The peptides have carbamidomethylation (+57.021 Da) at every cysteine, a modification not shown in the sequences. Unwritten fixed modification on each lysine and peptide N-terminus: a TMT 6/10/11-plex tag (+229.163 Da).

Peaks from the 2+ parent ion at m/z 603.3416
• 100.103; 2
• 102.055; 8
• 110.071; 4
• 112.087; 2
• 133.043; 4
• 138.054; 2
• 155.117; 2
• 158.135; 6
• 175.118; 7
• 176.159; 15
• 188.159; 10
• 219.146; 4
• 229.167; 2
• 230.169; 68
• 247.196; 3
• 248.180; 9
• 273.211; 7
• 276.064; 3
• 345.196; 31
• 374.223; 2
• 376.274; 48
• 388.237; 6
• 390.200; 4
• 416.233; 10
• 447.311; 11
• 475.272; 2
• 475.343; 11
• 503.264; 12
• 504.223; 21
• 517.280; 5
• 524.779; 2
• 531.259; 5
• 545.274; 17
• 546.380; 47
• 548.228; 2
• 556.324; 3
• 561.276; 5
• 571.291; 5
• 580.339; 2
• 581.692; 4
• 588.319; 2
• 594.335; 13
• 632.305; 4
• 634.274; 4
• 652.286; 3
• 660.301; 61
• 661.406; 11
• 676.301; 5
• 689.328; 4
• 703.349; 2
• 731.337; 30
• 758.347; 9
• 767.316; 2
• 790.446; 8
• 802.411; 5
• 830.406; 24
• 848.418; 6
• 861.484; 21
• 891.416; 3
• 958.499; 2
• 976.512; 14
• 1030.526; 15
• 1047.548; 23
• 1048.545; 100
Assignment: DAEDAVK [secure]
PTMs: only the fixed ones | Formula: C46[13C]8H90N10[15N]2O18 | Calculated mass: 1204.6705 Da | Error: -1.5 ppm | Explained intensity: 54% | Bonds covered: 6 of 6 | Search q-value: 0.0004 | Taxon: Nematostella vectensis | Observed mass: 1204.669 Da
Fragment matches:
• 100.103; 2 (none)
• 102.055; 8 (imm. E)
• 110.071; 4 (none)
• 112.087; 2 (none)
• 133.043; 4 (none)
• 138.054; 2 (none)
• 155.117; 2 (none)
• 158.135; 6 (none)
• 175.118; 7 (none)
• 176.159; 15 (none)
• 188.159; 10 (none)
• 219.146; 4 (none)
• 229.167; 2 (none)
• 230.169; 68 (whole tag)
• 247.196; 3 (none)
• 248.180; 9 (none)
• 273.211; 7 (none)
• 276.064; 3 (none)
• 345.196; 31 (b1+)
• 374.223; 2 (none)
• 376.274; 48 (y1+)
• 388.237; 6 (a2+)
• 390.200; 4 (none)
• 416.233; 10 (b2+)
• 447.311; 11 (none)
• 475.272; 2 (none)
• 475.343; 11 (y2+)
• 503.264; 12 (none)
• 504.223; 21 (none)
• 517.280; 5 (a3+)
• 524.779; 2 (none)
• 531.259; 5 (none)
• 545.274; 17 (b3+)
• 546.380; 47 (y3+)
• 548.228; 2 (none)
• 556.324; 3 (none)
• 561.276; 5 (none)
• 571.291; 5 (none)
• 580.339; 2 (none)
• 581.692; 4 (none)
• 588.319; 2 (none)
• 594.335; 13 (prec-H2O++)
• 632.305; 4 (a4+)
• 634.274; 4 (none)
• 652.286; 3 (none)
• 660.301; 61 (b4+)
• 661.406; 11 (y4+)
• 676.301; 5 (none)
• 689.328; 4 (none)
• 703.349; 2 (none)
• 731.337; 30 (b5+)
• 758.347; 9 (none)
• 767.316; 2 (none)
• 790.446; 8 (y5+)
• 802.411; 5 (a6+)
• 830.406; 24 (b6+)
• 848.418; 6 (none)
• 861.484; 21 (y6+)
• 891.416; 3 (none)
• 958.499; 2 (none)
• 976.512; 14 (none)
• 1030.526; 15 (none)
• 1047.548; 23 (none)
• 1048.545; 100 (none)

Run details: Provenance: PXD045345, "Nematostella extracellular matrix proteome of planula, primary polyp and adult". The sample material stems from Nematostella vectensis. Sample details: material: decellularized mesoglea (extracellular matrix). Proteolysis: trypsin. Note that the instrument was Q Exactive.